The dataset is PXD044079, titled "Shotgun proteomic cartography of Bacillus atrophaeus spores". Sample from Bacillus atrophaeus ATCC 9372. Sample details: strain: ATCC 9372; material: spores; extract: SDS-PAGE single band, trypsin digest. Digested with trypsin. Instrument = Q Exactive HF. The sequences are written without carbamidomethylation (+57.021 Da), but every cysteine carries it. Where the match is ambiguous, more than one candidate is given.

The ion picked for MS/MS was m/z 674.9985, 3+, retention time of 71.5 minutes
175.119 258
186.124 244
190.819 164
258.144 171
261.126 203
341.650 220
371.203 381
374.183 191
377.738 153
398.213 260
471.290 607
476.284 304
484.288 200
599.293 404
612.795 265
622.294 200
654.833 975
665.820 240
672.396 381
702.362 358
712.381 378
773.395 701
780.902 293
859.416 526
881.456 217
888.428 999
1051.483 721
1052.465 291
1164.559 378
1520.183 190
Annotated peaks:
186.12,internal GK
261.13,internal IM(+15.99)
371.20,y3
374.18,b4
484.29,y4
599.29,b6
702.36,y6
712.38,b7
773.40,y7
859.42,b8
888.43,y8
1051.48,y9
1164.56,y10
Shortlist:
1. MGKGPQIM(+15.99)LYDASMISHK (very strong, 99%)
PTMs: oxidation on M8
Theoretical neutral mass: 2021.9737 Da
Backbone bonds with an ion: 10 of 17
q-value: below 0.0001
Protein match: YsdC (BATR1942_12190, A0ABN3ZCD1)
Residues: 256-273
Neutral mass: 2021.974 Da
Residues whose order the peaks leave open: M1-G4, P5-Q6, S13-M14, S16-K18